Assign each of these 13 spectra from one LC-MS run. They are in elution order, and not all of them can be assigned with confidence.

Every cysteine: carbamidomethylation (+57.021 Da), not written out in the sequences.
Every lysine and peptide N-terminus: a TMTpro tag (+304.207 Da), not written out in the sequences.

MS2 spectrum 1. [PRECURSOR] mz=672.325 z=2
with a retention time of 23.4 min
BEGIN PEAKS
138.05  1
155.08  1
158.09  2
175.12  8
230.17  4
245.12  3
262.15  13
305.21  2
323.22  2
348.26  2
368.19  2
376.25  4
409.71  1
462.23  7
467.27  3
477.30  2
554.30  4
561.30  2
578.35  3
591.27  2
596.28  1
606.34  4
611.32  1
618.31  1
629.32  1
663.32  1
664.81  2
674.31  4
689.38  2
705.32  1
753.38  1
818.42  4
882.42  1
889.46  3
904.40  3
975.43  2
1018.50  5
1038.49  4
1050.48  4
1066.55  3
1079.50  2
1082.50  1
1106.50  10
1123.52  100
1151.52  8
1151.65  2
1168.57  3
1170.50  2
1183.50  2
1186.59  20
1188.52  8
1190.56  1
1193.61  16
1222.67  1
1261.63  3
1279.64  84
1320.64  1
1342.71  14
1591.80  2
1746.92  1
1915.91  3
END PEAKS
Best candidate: ATEM(ox)EAESR
Probability: 99%
Not ruled out: nothing close
Species: Mus musculus
Measured neutral mass: 1342.635 Da
Matched peaks:
262.15 → y(2)+
1151.52 → b(8)-H2O+
175.12 → y(1)+
462.23 → y(4)+
1018.50 → b(7)-CH4SO+
606.34 → b(3)+
674.31 → y(6)-CH4SO+
376.25 → b(1)+
818.42 → b(5)-CH4SO+
904.40 → y(8)-CH4SO+
889.46 → b(6)-CH4SO+
245.12 → y(2)-NH3+
578.35 → a(3)+
158.09 → y(1)-NH3+
591.27 → y(5)+
689.38 → b(4)-CH4SO+
348.26 → a(1)+
477.30 → b(2)+
305.21 → intact tag
1082.50 → b(7)+
882.42 → b(5)+
753.38 → b(4)+
663.32 → precursor-H2O++

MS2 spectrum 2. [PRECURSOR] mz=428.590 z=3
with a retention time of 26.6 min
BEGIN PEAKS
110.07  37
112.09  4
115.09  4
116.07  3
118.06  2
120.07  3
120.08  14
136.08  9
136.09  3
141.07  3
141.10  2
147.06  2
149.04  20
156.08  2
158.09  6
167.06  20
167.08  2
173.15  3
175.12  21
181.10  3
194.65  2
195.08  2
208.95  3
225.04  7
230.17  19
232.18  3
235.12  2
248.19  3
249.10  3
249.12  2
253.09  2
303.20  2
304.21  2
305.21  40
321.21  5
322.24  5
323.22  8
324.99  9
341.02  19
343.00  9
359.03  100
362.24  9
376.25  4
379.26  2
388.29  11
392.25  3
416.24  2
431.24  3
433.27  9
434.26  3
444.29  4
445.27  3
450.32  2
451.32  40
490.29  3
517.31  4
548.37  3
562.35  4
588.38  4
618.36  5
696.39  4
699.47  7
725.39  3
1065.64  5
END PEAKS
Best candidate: ANQSAGK
Probability: 80%
Not ruled out: nothing close
Measured neutral mass: 1282.748 Da
Matched peaks:
305.21 → intact tag
451.32 → y(1)+
618.36 → b(3)+
376.25 → b(1)+
562.35 → y(3)-NH3+
490.29 → b(2)+

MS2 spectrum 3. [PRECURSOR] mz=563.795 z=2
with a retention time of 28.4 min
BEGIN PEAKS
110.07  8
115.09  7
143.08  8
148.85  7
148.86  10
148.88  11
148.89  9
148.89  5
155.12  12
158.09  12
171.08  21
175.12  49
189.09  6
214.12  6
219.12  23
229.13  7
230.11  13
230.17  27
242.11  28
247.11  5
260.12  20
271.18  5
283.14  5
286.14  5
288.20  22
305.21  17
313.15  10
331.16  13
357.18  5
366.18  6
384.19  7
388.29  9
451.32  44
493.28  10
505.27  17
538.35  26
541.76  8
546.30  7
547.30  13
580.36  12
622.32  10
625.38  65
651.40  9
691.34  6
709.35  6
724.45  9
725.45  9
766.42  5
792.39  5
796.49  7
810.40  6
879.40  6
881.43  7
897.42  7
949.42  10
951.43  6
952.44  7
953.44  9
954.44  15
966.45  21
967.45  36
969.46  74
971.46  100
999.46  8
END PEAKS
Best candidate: GMESTAAR
Probability: 90%
Not ruled out: nothing close
Species: Mus musculus
Measured neutral mass: 1125.575 Da
Matched peaks:
175.12 → y(1)+
305.21 → intact tag
505.27 → y(5)+
158.09 → y(1)-NH3+
622.32 → b(3)+
493.28 → b(2)+
881.43 → b(6)+
229.13 → y(2)-NH3+
810.40 → b(5)+
691.34 → b(4)-H2O+
709.35 → b(4)+
792.39 → b(5)-H2O+

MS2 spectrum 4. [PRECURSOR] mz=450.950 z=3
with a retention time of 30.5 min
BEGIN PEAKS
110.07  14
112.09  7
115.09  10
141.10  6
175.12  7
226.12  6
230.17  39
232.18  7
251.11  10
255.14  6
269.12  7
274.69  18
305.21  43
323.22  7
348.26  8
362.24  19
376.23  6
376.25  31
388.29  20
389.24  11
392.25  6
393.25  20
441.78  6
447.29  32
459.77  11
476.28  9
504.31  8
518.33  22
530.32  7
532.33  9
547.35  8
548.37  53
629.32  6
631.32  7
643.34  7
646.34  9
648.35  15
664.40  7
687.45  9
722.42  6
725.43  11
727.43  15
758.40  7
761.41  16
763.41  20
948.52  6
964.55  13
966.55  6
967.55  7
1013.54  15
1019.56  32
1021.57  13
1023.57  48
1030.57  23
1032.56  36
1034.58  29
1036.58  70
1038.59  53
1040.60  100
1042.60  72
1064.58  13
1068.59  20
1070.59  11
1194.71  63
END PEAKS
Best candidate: AAAERPK
Probability: 80%
Not ruled out: nothing close
Measured neutral mass: 1349.828 Da
Matched peaks:
548.37 → y(2)+
305.21 → intact tag
447.29 → b(2)+
376.25 → b(1)+
518.33 → b(3)+
274.69 → y(2)++
687.45 → y(3)-NH3+
348.26 → a(1)+
112.09 → R-NH3 immonium

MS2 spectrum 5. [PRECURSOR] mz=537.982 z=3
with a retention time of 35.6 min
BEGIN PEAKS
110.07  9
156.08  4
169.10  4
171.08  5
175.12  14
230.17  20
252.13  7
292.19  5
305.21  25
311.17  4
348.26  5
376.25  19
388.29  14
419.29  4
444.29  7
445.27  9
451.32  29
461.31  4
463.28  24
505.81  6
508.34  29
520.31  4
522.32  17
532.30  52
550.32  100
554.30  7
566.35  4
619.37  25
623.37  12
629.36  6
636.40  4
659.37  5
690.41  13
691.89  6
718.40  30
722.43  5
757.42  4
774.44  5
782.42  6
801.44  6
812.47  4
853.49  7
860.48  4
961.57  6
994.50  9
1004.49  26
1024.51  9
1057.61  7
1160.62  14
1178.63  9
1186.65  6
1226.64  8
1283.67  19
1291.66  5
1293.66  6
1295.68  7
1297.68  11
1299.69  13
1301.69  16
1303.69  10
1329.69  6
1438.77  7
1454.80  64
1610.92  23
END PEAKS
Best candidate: RPGSTSVGDK
Probability: 90%
Not ruled out: nothing close
Species: Mus musculus
Measured neutral mass: 1610.924 Da
Matched peaks:
532.30 → precursor-NH3+++
451.32 → y(1)+
305.21 → intact tag
623.37 → y(3)+
722.43 → y(4)+
566.35 → y(2)+
461.31 → b(1)+

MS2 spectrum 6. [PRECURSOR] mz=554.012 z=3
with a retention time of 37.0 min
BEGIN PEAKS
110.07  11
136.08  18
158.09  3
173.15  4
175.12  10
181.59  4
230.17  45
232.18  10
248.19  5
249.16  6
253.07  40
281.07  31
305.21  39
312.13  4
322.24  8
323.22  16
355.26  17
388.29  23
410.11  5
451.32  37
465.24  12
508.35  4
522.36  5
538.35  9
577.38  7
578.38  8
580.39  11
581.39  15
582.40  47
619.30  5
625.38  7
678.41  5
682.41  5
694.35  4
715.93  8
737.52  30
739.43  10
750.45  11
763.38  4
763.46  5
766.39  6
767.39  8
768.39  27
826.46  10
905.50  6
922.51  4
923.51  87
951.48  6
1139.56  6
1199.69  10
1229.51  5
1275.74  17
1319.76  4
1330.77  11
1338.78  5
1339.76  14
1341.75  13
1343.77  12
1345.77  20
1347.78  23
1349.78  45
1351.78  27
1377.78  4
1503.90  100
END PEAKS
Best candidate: KPSGGSSK
Probability: 99%
Not ruled out: nothing close
Species: Mus musculus
Measured neutral mass: 1659.014 Da
Matched peaks:
923.51 → y(7)+
305.21 → intact tag
451.32 → y(1)+
737.52 → b(1)+
826.46 → y(6)+
739.43 → y(5)+
538.35 → y(2)+
625.38 → y(3)+
905.50 → y(7)-H2O+
682.41 → y(4)+

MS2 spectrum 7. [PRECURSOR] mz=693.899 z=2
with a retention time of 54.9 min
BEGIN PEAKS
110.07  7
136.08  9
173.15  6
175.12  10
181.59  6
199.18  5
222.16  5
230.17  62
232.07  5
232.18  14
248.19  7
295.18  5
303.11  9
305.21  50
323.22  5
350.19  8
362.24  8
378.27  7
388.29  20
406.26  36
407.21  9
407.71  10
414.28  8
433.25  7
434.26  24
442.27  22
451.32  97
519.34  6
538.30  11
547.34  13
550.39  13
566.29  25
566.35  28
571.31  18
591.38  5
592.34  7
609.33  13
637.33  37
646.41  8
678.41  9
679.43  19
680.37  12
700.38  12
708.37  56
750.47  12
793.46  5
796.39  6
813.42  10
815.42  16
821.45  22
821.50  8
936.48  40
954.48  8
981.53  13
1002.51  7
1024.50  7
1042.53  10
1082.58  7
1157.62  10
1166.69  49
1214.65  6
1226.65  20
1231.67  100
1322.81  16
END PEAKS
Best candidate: TCAALDK
Probability: 99%
Not ruled out: nothing close
Species: Mus musculus
Measured neutral mass: 1385.783 Da
Matched peaks:
451.32 → y(1)+
708.37 → b(4)+
305.21 → intact tag
936.48 → b(6)+
637.33 → b(3)+
406.26 → b(1)+
566.35 → y(2)+
566.29 → b(2)+
821.45 → b(5)+
679.43 → y(3)+
981.53 → y(6)+
609.33 → a(3)+
750.47 → y(4)+
680.37 → a(4)+
538.30 → a(2)+
303.11 → internal-CAA
821.50 → y(5)+
378.27 → a(1)+
793.46 → a(5)+

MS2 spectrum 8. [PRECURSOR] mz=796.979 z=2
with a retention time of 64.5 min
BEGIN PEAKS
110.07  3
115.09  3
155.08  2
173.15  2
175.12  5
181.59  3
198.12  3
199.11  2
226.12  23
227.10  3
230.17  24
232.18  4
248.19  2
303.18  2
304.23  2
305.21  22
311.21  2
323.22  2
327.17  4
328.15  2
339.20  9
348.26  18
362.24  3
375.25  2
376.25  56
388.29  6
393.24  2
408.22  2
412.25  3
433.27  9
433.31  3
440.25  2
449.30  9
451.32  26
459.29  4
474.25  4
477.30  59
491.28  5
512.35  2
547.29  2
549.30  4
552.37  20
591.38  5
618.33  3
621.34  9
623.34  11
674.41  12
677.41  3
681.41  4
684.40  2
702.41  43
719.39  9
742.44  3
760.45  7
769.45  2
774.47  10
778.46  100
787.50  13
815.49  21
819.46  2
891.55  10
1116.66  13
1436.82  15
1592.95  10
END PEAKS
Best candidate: ATPQIPETK
Probability: 99%
Not ruled out: nothing close
Species: Mus musculus
Measured neutral mass: 1591.943 Da
Matched peaks:
778.46 → y(4)+
477.30 → b(2)+
376.25 → b(1)+
702.41 → b(4)+
451.32 → y(1)+
226.12 → internal-PQ
305.21 → intact tag
815.49 → b(5)+
552.37 → y(2)+
348.26 → a(1)+
787.50 → a(5)+
1116.66 → y(7)+
674.41 → a(4)+
1592.95 → precursor+
891.55 → y(5)+
449.30 → a(2)+
339.20 → internal-PQI
760.45 → y(4)-H2O+
459.29 → b(2)-H2O+
327.17 → internal-TPQ
681.41 → y(3)+
227.10 → internal-PE
198.12 → internal-PQ-CO
433.31 → y(1)-H2O+
684.40 → b(4)-H2O+
199.11 → internal-TP
440.25 → internal-TPQI
328.15 → internal-PET

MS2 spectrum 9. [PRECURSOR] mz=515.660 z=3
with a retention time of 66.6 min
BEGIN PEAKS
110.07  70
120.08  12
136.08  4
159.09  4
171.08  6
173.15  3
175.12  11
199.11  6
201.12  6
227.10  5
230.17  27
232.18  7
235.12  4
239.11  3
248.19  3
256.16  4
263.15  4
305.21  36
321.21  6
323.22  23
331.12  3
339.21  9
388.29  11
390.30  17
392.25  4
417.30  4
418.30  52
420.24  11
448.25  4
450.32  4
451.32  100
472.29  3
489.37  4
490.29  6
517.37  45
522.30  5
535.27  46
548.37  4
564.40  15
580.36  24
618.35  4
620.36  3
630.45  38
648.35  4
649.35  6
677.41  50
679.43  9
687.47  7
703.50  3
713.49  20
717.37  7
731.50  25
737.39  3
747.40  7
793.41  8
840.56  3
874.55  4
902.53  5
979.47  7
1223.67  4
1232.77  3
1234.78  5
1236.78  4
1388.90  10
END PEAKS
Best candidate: LVLTHPEK
Probability: 99%
Not ruled out: nothing close
Species: Mus musculus
Measured neutral mass: 1543.958 Da
Matched peaks:
451.32 → y(1)+
110.07 → H immonium
418.30 → b(1)+
677.41 → y(3)+
517.37 → b(2)+
630.45 → b(3)+
305.21 → intact tag
731.50 → b(4)+
580.36 → y(2)+
713.49 → b(4)-H2O+
390.30 → a(1)+
339.21 → y(3)++
199.11 → internal-PE-CO
227.10 → internal-PE
489.37 → a(2)+
235.12 → internal-HP
239.11 → internal-TH
703.50 → a(4)+

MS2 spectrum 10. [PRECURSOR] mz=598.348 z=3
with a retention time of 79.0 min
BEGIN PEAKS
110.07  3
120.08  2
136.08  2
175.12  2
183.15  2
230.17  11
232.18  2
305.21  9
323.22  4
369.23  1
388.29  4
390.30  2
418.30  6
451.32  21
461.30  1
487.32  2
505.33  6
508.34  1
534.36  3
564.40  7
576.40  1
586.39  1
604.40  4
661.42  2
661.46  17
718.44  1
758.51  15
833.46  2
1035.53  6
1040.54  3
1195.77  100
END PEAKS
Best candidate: LSVGGDSDPPLK
Probability: 99%
Not ruled out: nothing close
Species: Mus musculus
Measured neutral mass: 1792.022 Da
Matched peaks:
451.32 → y(1)+
661.46 → y(3)+
758.51 → y(4)+
305.21 → intact tag
564.40 → y(2)+
505.33 → b(2)+
418.30 → b(1)+
1035.53 → b(8)+
604.40 → b(3)+
833.46 → b(6)+
487.32 → b(2)-H2O+
661.42 → b(4)+
390.30 → a(1)+
586.39 → b(3)-H2O+
718.44 → b(5)+
576.40 → a(3)+

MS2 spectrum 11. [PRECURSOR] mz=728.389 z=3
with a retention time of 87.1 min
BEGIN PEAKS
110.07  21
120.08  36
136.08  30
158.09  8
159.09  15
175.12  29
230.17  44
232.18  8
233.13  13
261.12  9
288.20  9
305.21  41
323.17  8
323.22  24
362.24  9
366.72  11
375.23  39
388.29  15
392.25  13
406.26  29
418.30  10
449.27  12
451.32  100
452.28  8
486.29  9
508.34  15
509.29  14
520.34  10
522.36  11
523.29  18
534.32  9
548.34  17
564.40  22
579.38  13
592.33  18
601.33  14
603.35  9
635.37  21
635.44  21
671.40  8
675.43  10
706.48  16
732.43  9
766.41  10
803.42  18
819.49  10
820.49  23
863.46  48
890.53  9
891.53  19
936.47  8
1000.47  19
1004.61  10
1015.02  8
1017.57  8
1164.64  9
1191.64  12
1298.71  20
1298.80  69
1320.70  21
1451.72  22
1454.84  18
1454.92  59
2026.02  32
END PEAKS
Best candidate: RVGDGAGGAFQPYLDSLR
Probability: 90%
Not ruled out: nothing close
Species: Mus musculus
Measured neutral mass: 2182.145 Da
Matched peaks:
863.46 → y(7)+
305.21 → intact tag
375.23 → y(3)+
120.08 → F immonium
136.08 → Y immonium
175.12 → y(1)+
1451.72 → y(14)+
1320.70 → b(11)+
523.29 → b(9)++
366.72 → b(4)++
766.41 → y(6)+
732.43 → b(4)+
288.20 → y(2)+
603.35 → y(5)+
158.09 → y(1)-NH3+

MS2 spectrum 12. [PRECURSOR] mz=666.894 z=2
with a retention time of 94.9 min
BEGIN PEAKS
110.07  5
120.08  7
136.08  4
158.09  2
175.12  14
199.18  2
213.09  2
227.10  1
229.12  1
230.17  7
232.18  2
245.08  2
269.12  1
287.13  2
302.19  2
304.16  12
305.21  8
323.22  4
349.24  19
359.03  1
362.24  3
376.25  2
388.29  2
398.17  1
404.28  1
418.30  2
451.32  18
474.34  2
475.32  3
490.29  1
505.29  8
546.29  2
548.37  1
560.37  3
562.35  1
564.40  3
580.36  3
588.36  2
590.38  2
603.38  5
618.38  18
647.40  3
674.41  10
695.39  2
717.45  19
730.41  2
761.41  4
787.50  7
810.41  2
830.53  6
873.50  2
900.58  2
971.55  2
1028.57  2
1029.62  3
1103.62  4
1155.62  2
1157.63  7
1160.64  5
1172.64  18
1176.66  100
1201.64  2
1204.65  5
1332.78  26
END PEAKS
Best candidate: GLQALLEER
Probability: 99%
Not ruled out: nothing close
Species: Mus musculus
Measured neutral mass: 1331.773 Da
Matched peaks:
1332.78 → precursor+
175.12 → y(1)+
304.16 → y(2)+
674.41 → b(4)+
305.21 → intact tag
787.50 → b(5)+
603.38 → b(3)+
475.32 → b(2)+
1029.62 → b(7)+
362.24 → b(1)+
158.09 → y(1)-NH3+
730.41 → y(6)+
971.55 → y(8)+
287.13 → y(2)-NH3+
546.29 → y(4)+
900.58 → b(6)+
Probable second peptide in the scan: AELVLIDEDDEK [z=3] - y(1)+ 451.32, b(2)+ 505.29, y(2)+ 580.36, b(3)+ 618.38, y(3)+ 695.39, b(4)+ 717.45, y(4)+ 810.41, b(5)+ 830.53

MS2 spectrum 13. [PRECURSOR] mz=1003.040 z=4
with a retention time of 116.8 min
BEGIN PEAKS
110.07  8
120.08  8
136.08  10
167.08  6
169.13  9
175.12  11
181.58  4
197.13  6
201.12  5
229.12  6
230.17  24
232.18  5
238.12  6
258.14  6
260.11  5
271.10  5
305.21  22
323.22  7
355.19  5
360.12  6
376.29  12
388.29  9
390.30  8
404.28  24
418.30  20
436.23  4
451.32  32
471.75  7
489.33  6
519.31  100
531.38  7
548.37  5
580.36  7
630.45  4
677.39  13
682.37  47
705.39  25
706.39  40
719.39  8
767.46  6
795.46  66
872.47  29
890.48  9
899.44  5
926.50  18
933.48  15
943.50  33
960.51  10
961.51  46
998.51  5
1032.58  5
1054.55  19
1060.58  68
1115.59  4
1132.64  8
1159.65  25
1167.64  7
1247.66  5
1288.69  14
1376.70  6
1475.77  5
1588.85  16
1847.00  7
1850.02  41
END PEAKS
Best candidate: VDYIMQLPVPM(ox)DAALNKEELLEYEEK
Probability: 90%
Not ruled out: nothing close
Species: Mus musculus
Measured neutral mass: 4008.131 Da
Matched peaks:
519.31 → b(2)+
795.46 → b(4)+
682.37 → b(3)+
451.32 → y(1)+
872.47 → y(4)+
404.28 → b(1)+
305.21 → intact tag
1054.55 → b(6)+
926.50 → b(5)+
376.29 → a(1)+
136.08 → Y immonium
1167.64 → b(7)+
580.36 → y(2)+
360.12 → internal-PM(ox)D
767.46 → a(4)+
1247.66 → b(8)-NH3+
Probable second peptide in the scan: ILVEDELSSPVVVFR [z=2] - y(1)+ 175.12, b(2)+ 531.38, b(3)+ 630.45, y(10)+ 1132.64, y(12)+ 1376.70, y(13)+ 1475.77, y(14)+ 1588.85

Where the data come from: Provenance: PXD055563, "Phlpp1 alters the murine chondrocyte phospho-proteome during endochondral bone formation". Derived from Mus musculus. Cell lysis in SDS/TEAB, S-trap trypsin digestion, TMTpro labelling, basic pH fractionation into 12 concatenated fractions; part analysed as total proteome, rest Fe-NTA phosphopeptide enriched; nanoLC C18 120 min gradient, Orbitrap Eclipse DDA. Digestion protease: trypsin.